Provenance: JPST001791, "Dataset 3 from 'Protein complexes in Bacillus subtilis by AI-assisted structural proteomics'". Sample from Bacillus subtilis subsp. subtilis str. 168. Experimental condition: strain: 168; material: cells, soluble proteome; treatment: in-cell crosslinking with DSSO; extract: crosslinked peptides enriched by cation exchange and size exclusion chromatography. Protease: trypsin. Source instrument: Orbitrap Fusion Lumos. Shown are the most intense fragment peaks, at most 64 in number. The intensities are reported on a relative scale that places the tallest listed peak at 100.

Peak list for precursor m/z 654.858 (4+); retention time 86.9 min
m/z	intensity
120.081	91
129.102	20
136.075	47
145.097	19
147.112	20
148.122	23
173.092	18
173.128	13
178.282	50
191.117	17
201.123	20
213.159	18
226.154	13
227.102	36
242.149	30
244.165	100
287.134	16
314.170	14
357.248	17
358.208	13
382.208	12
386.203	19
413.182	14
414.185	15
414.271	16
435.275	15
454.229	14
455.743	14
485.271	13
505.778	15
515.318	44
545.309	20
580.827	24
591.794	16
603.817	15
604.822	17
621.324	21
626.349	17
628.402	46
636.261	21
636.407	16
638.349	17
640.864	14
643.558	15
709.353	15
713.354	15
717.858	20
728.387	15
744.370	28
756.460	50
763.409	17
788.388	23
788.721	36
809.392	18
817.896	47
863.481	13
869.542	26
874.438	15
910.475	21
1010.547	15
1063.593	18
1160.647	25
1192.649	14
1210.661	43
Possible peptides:
1. TANVVFKTEDDLTAEILQLTGIPK 99%
Formula: C117H194N28O39
Theoretical neutral mass: 2615.4058 Da
Share of listed intensity explained: 48%
Cleavages seen: 14 of 23
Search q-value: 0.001
Peak identities: 120.081 is imm F, 129.102 is y1-H2O, 145.097 is a2, 147.112 is y1, 173.092 is b2, 226.154 is y2-H2O, 242.149 is internal-LQ, 244.165 is y2, 287.134 is b3, 314.170 is internal-AEI, 357.248 is y3, 358.208 is a4, 386.203 is b4, 414.271 is y4, 435.275 is y8++, 485.271 is b5, 515.318 is y5, 628.402 is y6, 717.858 is b13++, 744.370 is b14-H2O++, 756.460 is y7, 809.392 is b15-NH3++, 817.896 is b15++, 869.542 is y8, 874.438 is b16++